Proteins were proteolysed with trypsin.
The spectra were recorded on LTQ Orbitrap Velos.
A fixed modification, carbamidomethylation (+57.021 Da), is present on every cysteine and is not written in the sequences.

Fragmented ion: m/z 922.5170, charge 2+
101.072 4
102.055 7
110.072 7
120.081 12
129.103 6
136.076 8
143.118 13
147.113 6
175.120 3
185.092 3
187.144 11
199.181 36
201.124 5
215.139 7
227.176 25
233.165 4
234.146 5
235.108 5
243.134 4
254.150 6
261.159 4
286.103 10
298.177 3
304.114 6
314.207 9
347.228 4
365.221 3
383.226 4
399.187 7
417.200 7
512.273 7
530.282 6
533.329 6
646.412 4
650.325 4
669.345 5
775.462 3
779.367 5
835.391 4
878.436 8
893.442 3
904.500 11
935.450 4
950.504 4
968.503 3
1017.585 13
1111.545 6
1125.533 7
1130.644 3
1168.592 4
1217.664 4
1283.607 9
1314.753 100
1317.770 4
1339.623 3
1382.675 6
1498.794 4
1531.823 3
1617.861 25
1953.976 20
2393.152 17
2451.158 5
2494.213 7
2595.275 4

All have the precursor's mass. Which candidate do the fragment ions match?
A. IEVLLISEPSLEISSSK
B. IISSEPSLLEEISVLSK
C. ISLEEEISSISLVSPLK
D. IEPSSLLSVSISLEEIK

Best fit: B
Per candidate, the matched b and y ions number 4 for A, 13 for B, 3 for C and 3 for D.

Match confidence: very strong, 99%
Fragment ions:
147.113: y1
234.146: y2
347.228: y3
533.329: y5
646.412: y6
775.462: y7
904.500: y8
1017.585: y9
1314.753: y12
1617.861: y15
227.176: b2
314.207: b3
530.282: b5
129.103: y1-H2O
383.226: b4-H2O
512.273: b5-H2O
199.181: a2
185.092: internal-PS
201.124: internal-IS
215.139: internal-LE-CO
243.134: internal-LE
286.103: internal-SSE-H2O
298.177: internal-PSL
304.114: internal-SSE
417.200: internal-ISSE
669.345: internal-PSLLEE
102.055: E immonium